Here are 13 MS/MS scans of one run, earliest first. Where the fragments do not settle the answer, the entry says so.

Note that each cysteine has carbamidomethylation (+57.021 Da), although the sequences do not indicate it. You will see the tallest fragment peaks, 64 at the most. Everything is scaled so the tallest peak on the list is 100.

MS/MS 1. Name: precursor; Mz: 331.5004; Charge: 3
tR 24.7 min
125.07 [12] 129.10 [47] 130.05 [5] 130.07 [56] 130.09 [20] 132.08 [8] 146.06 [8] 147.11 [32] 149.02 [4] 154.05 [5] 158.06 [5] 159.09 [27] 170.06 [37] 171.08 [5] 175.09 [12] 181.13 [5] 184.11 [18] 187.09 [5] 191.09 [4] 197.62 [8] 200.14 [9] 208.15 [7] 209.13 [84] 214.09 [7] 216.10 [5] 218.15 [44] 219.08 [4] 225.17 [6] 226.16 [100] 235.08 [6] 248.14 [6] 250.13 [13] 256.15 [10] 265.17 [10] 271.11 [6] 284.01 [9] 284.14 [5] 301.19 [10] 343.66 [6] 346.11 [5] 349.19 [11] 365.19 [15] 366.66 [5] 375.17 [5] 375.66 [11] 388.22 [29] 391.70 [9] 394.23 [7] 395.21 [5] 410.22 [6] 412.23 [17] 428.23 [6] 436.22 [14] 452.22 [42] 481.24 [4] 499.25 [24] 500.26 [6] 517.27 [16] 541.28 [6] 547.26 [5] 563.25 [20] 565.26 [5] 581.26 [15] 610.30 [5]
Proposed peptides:
1) KPWESM(+15.99)AK [99%]
Peak annotations: 147.11 (y1), 218.15 (y2), 365.19 (y3), 452.22 (y4), 581.26 (y5), 226.16 (b2), 412.23 (b3), 541.28 (b4), 129.10 (y1-H2O), 130.09 (y1-NH3), 200.14 (y2-H2O), 301.19 (y3-CH4SO), 388.22 (y4-CH4SO), 517.27 (y5-CH4SO), 563.25 (y5-H2O), 375.17 (y6-H2O++), 375.66 (y6-NH3++), 208.15 (b2-H2O), 209.13 (b2-NH3), 394.23 (b3-H2O), 395.21 (b3-NH3), 197.62 (b3-H2O++), 610.30 (b5-H2O), 191.09 (internal-M(+15.99)A-CO), 219.08 (internal-M(+15.99)A), 235.08 (internal-SM(+15.99)), 159.09 (imm. W)

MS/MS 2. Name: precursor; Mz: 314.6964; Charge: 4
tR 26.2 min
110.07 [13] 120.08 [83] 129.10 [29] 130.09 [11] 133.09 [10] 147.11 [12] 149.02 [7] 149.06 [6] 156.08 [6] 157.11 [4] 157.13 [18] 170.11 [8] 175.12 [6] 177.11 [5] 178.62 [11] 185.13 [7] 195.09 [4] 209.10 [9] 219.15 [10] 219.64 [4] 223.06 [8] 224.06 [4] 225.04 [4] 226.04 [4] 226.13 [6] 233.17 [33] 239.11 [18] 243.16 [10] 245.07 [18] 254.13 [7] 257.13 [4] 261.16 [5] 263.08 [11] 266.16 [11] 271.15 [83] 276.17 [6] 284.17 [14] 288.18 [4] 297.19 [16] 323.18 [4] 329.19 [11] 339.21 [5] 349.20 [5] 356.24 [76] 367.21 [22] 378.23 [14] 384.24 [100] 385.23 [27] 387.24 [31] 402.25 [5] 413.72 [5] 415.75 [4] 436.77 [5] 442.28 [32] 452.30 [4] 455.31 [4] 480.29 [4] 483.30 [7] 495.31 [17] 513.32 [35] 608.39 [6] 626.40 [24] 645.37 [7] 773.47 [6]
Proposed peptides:
1) RNIVFLKTHK [99%]
Peak annotations: 147.11 (y1), 284.17 (y2), 513.32 (y4), 626.40 (y5), 773.47 (y6), 387.24 (y6++), 436.77 (y7++), 271.15 (b2), 384.24 (b3), 483.30 (b4), 129.10 (y1-H2O), 130.09 (y1-NH3), 266.16 (y2-H2O), 495.31 (y4-H2O), 608.39 (y5-H2O), 378.23 (y6-H2O++), 254.13 (b2-NH3), 367.21 (b3-NH3), 243.16 (a2), 356.24 (a3), 455.31 (a4), 233.17 (internal-FL-CO), 239.11 (internal-TH), 261.16 (internal-FL), 480.29 (internal-LKTH), 110.07 (imm. H), 120.08 (imm. F)

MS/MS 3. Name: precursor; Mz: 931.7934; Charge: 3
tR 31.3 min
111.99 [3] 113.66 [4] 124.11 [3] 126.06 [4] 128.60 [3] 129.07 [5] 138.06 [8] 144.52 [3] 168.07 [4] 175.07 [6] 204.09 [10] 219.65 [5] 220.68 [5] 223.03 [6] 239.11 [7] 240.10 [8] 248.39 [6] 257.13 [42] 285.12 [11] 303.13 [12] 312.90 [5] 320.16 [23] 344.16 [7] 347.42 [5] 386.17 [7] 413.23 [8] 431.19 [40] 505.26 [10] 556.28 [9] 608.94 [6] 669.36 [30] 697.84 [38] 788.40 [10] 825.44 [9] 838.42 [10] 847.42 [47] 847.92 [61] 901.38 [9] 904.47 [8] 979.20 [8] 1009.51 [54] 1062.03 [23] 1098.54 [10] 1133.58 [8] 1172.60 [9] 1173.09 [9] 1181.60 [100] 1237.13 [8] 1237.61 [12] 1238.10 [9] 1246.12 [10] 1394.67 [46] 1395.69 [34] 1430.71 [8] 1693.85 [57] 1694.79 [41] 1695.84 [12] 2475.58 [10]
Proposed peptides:
1) SSQQPAASTQLPTTPSSNPSGLNQHTR picked at isotope +1 [90%]
Peak annotations: 413.23 (y3), 825.44 (y7), 505.26 (y9++), 1394.67 (y13), 697.84 (y13++), 847.42 (y16++), 1062.03 (y20++), 1181.60 (y23++), 175.07 (b2), 303.13 (b3), 431.19 (b4), 838.42 (y16-H2O++), 1173.09 (y23-NH3++), 285.12 (b3-H2O), 239.11 (internal-HT), 257.13 (internal-QQ), 344.16 (internal-SQQ), 386.17 (internal-PSSN), 847.92 (y16++ 13C)

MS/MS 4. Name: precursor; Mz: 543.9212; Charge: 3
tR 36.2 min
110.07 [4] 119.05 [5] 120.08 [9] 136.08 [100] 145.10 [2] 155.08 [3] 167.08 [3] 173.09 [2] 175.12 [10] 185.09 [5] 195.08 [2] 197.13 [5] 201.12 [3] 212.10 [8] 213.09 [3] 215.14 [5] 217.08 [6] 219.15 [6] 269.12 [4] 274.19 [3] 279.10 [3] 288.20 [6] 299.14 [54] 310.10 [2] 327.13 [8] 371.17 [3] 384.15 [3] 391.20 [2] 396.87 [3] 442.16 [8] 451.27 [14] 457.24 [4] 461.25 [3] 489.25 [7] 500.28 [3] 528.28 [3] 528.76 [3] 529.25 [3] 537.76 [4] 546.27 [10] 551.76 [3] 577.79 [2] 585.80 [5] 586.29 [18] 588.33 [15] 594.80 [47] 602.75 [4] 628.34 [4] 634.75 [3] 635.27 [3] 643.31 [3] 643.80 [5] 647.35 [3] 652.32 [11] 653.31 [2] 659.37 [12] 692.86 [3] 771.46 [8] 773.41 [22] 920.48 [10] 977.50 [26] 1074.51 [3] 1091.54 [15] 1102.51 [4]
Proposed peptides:
1) YYDPNGFNAHYLR [99%]
Peak annotations: 175.12 (y1), 288.20 (y2), 451.27 (y3), 588.33 (y4), 659.37 (y5), 773.41 (y6), 920.48 (y7), 977.50 (y8), 489.25 (y8++), 1091.54 (y9), 546.27 (y9++), 594.80 (y10++), 396.87 (y10+++), 652.32 (y11++), 327.13 (b2), 442.16 (b3), 1074.51 (y9-NH3), 537.76 (y9-NH3++), 586.29 (y10-NH3++), 643.31 (y11-H2O++), 643.80 (y11-NH3++), 299.14 (a2), 185.09 (internal-DP-CO), 212.10 (internal-PN), 213.09 (internal-DP), 269.12 (internal-PNG), 279.10 (internal-YD), 384.15 (internal-DPNG), 110.07 (imm. H), 120.08 (imm. F), 136.08 (imm. Y)

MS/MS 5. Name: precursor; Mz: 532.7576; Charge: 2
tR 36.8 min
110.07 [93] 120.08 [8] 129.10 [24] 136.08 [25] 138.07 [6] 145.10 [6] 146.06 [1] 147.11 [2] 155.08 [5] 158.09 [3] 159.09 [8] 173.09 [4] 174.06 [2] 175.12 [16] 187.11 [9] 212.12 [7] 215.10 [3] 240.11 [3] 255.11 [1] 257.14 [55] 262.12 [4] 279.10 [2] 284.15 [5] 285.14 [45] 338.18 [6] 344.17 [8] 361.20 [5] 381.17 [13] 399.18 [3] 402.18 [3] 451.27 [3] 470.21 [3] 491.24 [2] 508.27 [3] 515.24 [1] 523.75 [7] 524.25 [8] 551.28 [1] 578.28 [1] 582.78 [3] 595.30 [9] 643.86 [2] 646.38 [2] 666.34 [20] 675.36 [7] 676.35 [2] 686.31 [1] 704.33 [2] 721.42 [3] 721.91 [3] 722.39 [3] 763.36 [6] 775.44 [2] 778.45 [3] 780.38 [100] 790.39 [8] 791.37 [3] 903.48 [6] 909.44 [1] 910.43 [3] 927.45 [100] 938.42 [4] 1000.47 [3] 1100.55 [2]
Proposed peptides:
1) HFNASFWR [99%]
Peak annotations: 175.12 (y1), 361.20 (y2), 508.27 (y3), 595.30 (y4), 666.34 (y5), 780.38 (y6), 927.45 (y7), 285.14 (b2), 399.18 (b3), 470.21 (b4), 158.09 (y1-NH3), 344.17 (y2-NH3), 491.24 (y3-NH3), 578.28 (y4-NH3), 763.36 (y6-NH3), 909.44 (y7-H2O), 910.43 (y7-NH3), 381.17 (b3-H2O), 686.31 (b6-H2O), 257.14 (a2), 523.75 (precursor-H2O++), 262.12 (internal-FN), 110.07 (imm. H), 120.08 (imm. F), 159.09 (imm. W)

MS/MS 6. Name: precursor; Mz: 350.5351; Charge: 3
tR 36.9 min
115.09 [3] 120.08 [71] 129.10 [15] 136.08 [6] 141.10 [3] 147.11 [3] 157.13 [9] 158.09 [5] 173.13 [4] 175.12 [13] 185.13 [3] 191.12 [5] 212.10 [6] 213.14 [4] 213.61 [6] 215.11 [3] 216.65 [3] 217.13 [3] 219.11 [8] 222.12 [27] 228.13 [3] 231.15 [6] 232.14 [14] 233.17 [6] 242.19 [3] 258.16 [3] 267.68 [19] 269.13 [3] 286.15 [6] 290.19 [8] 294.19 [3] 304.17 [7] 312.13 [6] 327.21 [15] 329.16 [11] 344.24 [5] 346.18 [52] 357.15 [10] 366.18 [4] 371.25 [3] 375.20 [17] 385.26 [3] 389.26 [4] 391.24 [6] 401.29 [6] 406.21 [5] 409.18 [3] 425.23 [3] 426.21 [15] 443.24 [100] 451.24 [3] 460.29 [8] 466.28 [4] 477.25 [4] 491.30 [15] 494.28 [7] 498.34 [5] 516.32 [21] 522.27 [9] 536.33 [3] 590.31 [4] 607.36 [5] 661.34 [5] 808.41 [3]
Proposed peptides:
1) LKFAFPNGR [99%]
Peak annotations: 175.12 (y1), 232.14 (y2), 346.18 (y3), 443.24 (y4), 222.12 (y4++), 590.31 (y5), 661.34 (y6), 808.41 (y7), 242.19 (b2), 389.26 (b3), 460.29 (b4), 607.36 (b5), 158.09 (y1-NH3), 215.11 (y2-NH3), 329.16 (y3-NH3), 425.23 (y4-H2O), 426.21 (y4-NH3), 213.61 (y4-NH3++), 371.25 (b3-H2O), 191.12 (internal-FA-CO), 212.10 (internal-PN), 219.11 (internal-FA), 269.13 (internal-PNG), 366.18 (internal-FAF), 494.28 (internal-KFAF), 120.08 (imm. F)

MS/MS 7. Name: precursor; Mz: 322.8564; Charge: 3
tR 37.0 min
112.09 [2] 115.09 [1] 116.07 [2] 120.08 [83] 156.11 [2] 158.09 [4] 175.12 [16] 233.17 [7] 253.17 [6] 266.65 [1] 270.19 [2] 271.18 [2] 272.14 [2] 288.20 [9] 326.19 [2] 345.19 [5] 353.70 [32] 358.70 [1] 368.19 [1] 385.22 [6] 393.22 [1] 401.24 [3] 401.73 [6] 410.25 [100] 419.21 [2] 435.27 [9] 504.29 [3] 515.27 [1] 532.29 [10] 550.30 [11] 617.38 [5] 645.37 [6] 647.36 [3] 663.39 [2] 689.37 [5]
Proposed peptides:
1) FIRDFLR [99%]
Peak annotations: 175.12 (y1), 288.20 (y2), 435.27 (y3), 550.30 (y4), 353.70 (y5++), 410.25 (y6++), 532.29 (b4), 266.65 (b4++), 158.09 (y1-NH3), 270.19 (y2-H2O), 271.18 (y2-NH3), 689.37 (y5-NH3), 345.19 (y5-NH3++), 401.24 (y6-H2O++), 401.73 (y6-NH3++), 515.27 (b4-NH3), 233.17 (a2), 504.29 (a4), 272.14 (internal-RD), 385.22 (internal-IRD), 419.21 (internal-RDF), 112.09 (imm. R-NH3), 120.08 (imm. F)

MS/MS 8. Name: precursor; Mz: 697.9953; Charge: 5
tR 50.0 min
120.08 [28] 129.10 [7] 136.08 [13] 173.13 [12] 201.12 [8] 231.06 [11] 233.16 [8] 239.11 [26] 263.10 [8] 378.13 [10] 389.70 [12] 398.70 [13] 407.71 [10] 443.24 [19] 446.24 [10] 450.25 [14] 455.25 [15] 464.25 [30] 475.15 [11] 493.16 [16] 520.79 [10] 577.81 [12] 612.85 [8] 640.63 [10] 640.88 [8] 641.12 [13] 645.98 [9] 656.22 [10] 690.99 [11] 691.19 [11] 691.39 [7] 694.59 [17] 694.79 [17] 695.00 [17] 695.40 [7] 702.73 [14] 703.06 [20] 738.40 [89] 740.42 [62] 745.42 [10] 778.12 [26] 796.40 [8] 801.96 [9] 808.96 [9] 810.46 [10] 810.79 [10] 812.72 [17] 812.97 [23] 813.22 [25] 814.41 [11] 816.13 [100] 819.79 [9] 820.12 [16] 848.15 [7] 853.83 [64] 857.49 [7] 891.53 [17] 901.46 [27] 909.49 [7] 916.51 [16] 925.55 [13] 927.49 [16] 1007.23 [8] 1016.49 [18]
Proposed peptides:
1) THKTASSTLLNILFRFGQKHRLKFAFPNGR [90%]
Peak annotations: 443.24 (y4), 702.73 (y17+++), 740.42 (y18+++), 778.12 (y19+++), 816.13 (y20+++), 853.83 (y21+++), 891.53 (y22+++), 239.11 (b2), 814.41 (b8), 407.71 (b8++), 927.49 (b9), 464.25 (b9++), 520.79 (b10++), 577.81 (b11++), 450.25 (b4-H2O), 796.40 (b8-H2O), 398.70 (b8-H2O++), 909.49 (b9-H2O), 455.25 (b9-H2O++), 694.59 (precursor-NH3^5), 120.08 (imm. F), 694.79 (precursor-NH3^5 13C), 695.00 (precursor-NH3^5 13C2), 703.06 (y17+++ 13C)

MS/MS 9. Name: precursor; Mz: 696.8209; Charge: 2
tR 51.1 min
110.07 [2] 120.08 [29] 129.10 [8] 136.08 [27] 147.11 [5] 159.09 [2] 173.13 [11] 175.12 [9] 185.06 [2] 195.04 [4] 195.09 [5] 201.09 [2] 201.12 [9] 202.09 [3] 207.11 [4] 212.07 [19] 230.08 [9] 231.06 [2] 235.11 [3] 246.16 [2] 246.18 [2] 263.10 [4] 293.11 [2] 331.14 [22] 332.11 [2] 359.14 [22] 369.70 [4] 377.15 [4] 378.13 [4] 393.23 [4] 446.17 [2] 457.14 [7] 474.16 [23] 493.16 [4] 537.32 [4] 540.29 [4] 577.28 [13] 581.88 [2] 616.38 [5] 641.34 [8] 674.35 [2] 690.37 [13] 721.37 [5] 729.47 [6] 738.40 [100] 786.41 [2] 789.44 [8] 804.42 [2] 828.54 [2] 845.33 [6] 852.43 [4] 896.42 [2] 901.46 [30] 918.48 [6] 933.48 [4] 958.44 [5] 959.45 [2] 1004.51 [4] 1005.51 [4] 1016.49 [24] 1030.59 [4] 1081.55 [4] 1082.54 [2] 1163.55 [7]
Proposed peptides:
1) NDFDYPTFFAR [90%]
Peak annotations: 175.12 (y1), 246.16 (y2), 393.23 (y3), 540.29 (y4), 641.34 (y5), 738.40 (y6), 369.70 (y6++), 901.46 (y7), 1016.49 (y8), 1163.55 (y9), 230.08 (b2), 377.15 (b3), 721.37 (y6-NH3), 212.07 (b2-H2O), 359.14 (b3-H2O), 474.16 (b4-H2O), 202.09 (a2), 235.11 (internal-DF-CO), 263.10 (internal-DF), 378.13 (internal-DFD), 120.08 (imm. F), 136.08 (imm. Y)

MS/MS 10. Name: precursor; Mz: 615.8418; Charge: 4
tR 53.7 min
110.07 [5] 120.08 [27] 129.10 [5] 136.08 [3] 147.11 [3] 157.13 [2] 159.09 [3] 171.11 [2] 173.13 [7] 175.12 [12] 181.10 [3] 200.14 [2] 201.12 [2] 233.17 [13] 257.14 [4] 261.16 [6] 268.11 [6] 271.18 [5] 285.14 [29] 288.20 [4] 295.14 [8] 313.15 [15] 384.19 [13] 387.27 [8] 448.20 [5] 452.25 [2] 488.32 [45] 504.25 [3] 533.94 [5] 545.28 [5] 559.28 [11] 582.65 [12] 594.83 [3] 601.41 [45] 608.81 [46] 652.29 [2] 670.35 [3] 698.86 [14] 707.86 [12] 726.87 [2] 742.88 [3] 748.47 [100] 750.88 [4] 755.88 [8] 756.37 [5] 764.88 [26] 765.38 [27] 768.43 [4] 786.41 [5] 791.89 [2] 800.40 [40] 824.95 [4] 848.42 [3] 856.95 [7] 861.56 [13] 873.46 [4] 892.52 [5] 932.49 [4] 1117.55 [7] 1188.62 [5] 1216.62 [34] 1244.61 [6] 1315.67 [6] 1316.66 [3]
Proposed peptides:
1) FHYDEVRGLVPTNAIFITVLR [99%]
Peak annotations: 175.12 (y1), 288.20 (y2), 387.27 (y3), 488.32 (y4), 601.41 (y5), 748.47 (y6), 861.56 (y7), 285.14 (b2), 448.20 (b3), 1117.55 (b9), 559.28 (b9++), 1216.62 (b10), 608.81 (b10++), 707.86 (b12++), 764.88 (b13++), 800.40 (b14++), 533.94 (b14+++), 856.95 (b15++), 271.18 (y2-NH3), 698.86 (b12-H2O++), 755.88 (b13-H2O++), 756.37 (b13-NH3++), 791.89 (b14-NH3++), 848.42 (b15-NH3++), 257.14 (a2), 1188.62 (a10), 171.11 (internal-GL), 173.13 (internal-TV-CO), 201.12 (internal-TV), 233.17 (internal-IF-CO), 261.16 (internal-IF), 295.14 (internal-PTN-H2O), 313.15 (internal-PTN), 384.19 (internal-PTNA), 110.07 (imm. H), 120.08 (imm. F), 136.08 (imm. Y), 765.38 (b13++ 13C)

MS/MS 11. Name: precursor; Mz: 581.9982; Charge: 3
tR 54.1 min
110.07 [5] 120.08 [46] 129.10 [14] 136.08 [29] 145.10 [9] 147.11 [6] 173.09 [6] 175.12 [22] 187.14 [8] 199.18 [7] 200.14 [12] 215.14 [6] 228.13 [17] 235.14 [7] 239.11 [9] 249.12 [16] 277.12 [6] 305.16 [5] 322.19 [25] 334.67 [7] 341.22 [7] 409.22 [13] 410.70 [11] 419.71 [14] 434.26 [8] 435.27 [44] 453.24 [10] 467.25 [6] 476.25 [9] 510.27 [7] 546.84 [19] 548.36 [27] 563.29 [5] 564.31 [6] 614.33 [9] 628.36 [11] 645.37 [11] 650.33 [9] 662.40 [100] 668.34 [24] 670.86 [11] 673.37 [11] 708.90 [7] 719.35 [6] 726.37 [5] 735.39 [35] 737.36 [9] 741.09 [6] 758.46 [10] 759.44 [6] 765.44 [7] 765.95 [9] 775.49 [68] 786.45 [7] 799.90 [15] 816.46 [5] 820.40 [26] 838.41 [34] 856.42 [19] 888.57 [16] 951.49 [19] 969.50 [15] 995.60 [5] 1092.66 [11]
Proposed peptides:
1) THK(+42.01)TASSTLLNILFR [55%]
2) (+42.01)-THKTASSTLLNILFR [45%]
These differ only in where the modification sits.
Peak annotations under the best match: 175.12 (y1), 322.19 (y2), 435.27 (y3), 548.36 (y4), 662.40 (y5), 775.49 (y6), 888.57 (y7), 239.11 (b2), 409.22 (b3), 510.27 (b4), 668.34 (b6), 334.67 (b6++), 856.42 (b8), 969.50 (b9), 305.16 (y2-NH3), 645.37 (y5-NH3), 758.46 (y6-NH3), 563.29 (b5-H2O), 650.33 (b6-H2O), 737.36 (b7-H2O), 838.41 (b8-H2O), 419.71 (b8-H2O++), 951.49 (b9-H2O), 476.25 (b9-H2O++), 145.10 (internal-TA-CO), 173.09 (internal-TA), 187.14 (internal-TL-CO), 200.14 (internal-LN-CO), 215.14 (internal-TL), 228.13 (internal-LN), 341.22 (internal-LLN), 110.07 (imm. H), 120.08 (imm. F)

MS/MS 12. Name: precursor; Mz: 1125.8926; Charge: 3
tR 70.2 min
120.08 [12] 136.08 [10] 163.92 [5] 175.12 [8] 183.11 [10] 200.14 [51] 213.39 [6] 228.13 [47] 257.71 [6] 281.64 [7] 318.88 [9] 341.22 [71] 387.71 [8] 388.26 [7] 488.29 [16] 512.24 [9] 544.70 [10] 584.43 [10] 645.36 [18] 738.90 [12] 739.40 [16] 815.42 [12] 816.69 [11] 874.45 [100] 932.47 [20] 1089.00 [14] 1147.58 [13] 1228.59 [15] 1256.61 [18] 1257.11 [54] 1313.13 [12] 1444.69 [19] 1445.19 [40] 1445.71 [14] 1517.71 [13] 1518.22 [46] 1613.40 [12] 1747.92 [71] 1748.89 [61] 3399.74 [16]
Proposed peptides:
1) NLLFFDLGYDN(+0.98)SLDPSSPQVQEHILEVER [70%]
2) NLLFFDLGYDNSLDPSSPQVQEHILEVER picked at isotope +1 [15%]
Either deamidation, or the instrument picked a heavier isotope.
Peak annotations under the best match: 175.12 (y1), 645.36 (y5), 738.90 (y12++), 1747.92 (y15), 874.45 (y15++), 1228.59 (y21++), 1257.11 (y22++), 1444.69 (y25++), 1518.22 (y26++), 228.13 (b2), 341.22 (b3), 488.29 (b4), 200.14 (a2), 120.08 (imm. F), 136.08 (imm. Y), 739.40 (y12++ 13C), 1445.19 (y25++ 13C)

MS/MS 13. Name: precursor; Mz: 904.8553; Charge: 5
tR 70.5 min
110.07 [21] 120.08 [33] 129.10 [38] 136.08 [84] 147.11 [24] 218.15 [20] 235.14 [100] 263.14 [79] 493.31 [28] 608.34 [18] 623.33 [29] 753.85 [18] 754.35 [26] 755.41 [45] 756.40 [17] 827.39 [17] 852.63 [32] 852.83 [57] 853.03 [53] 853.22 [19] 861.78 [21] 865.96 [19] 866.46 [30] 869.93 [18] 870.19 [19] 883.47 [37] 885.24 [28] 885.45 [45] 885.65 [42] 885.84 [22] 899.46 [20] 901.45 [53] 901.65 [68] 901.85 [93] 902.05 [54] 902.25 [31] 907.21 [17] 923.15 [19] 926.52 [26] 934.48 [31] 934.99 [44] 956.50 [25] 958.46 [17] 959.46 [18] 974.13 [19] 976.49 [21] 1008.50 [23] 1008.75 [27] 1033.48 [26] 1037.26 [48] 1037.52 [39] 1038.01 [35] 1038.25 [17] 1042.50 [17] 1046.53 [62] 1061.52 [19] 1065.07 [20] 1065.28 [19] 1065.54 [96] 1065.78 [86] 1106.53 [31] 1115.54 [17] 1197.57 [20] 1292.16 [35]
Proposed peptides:
1) VYLDENYKSQEHFTALGSFYFLHESLKNIYQFDFKAK [90%]
Peak annotations: 147.11 (y1), 218.15 (y2), 493.31 (y4), 608.34 (y5), 755.41 (y6), 883.47 (y7), 1046.53 (y8), 865.96 (y14++), 623.33 (y15+++), 956.50 (y24+++), 263.14 (b2), 753.85 (b12++), 827.39 (b13++), 1115.54 (b19++), 129.10 (y1-H2O), 1033.48 (b18-NH3++), 1106.53 (b19-H2O++), 235.14 (a2), 901.45 (precursor-NH3^5), 110.07 (imm. H), 120.08 (imm. F), 136.08 (imm. Y), 754.35 (b12++ 13C), 866.46 (y14++ 13C), 901.65 (precursor-NH3^5 13C), 901.85 (precursor-NH3^5 13C2), 902.05 (precursor-NH3^5 13C3)

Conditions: Source organism: Homo sapiens. The digestion used trypsin. Precursors were fragmented using HCD.